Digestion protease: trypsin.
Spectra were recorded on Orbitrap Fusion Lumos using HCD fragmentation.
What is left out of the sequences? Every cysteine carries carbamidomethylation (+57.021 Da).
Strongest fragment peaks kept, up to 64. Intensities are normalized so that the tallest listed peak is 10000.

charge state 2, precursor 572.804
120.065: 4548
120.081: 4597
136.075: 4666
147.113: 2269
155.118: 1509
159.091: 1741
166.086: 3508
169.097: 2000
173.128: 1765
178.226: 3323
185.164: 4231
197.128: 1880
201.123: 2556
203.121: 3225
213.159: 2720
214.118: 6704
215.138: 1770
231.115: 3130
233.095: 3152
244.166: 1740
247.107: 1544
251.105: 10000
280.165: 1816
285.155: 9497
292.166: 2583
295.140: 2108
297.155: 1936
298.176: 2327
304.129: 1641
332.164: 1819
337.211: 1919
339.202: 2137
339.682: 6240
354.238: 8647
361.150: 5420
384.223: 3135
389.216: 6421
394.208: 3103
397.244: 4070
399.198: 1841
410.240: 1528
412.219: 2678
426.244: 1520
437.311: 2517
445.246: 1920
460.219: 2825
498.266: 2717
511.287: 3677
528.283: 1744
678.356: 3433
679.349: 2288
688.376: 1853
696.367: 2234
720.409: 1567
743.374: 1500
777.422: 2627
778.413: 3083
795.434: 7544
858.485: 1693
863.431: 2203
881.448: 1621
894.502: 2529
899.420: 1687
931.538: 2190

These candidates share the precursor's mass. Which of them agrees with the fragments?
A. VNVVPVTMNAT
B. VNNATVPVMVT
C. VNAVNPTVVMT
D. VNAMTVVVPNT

Answer: C (VNAVNPTVVMT). b and y ions that find a matching peak: 2 for A, 5 for B, 9 for C and 3 for D.

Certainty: 0.99
Assigned peaks: 120.07 -> y1; 214.12 -> b2; 233.10 -> y2-H2O; 251.11 -> y2; 280.17 -> internal PTV-H2O; 285.16 -> b3; 298.18 -> internal PTV; 332.16 -> y3-H2O; 384.22 -> b4; 397.24 -> internal PTVV; 399.20 -> internal NAVN; 412.22 -> internal VNPT; 498.27 -> b5; 528.28 -> internal PTVVM; 678.36 -> b7-H2O; 696.37 -> b7; 743.37 -> y7-H2O; 777.42 -> b8-H2O; 778.41 -> b8-NH3; 795.43 -> b8; 894.50 -> b9